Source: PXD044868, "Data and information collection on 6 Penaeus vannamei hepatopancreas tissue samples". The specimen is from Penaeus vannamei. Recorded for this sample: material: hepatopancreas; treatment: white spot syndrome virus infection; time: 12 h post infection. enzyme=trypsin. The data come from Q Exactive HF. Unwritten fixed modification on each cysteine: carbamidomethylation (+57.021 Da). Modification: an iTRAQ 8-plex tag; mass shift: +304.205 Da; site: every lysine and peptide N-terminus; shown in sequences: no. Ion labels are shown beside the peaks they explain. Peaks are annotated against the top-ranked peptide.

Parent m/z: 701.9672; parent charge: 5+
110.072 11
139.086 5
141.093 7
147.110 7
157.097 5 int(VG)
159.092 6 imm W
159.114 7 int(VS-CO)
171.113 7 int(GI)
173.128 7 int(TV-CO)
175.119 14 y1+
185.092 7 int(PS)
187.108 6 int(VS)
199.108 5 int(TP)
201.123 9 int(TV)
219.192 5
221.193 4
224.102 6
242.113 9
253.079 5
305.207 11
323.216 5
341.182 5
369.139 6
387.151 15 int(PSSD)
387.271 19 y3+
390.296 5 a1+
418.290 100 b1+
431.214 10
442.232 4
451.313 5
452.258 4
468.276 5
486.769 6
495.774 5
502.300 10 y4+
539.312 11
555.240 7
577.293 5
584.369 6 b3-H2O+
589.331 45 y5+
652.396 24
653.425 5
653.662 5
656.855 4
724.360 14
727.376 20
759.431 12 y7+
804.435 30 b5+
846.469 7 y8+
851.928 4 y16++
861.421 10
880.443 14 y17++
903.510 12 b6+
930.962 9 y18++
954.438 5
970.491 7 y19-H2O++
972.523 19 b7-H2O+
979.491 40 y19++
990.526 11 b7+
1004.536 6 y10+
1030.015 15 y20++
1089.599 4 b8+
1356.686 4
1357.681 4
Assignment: LPSSDVSVGTTVTPTGWGRPSDSASGISDVLR
ID confidence: firm, 99%
Not ruled out: none
Modified residues: only the fixed ones
Chemical formula: C143[13C]7H245N42[15N]O53
Theoretical neutral mass: 3504.8003 Da
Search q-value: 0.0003
Precursor neutral mass: 3504.800 Da
Order taken from the database: P2-D5, G9-V12, W17-D22, S23-A24, G26-I27, V30-L31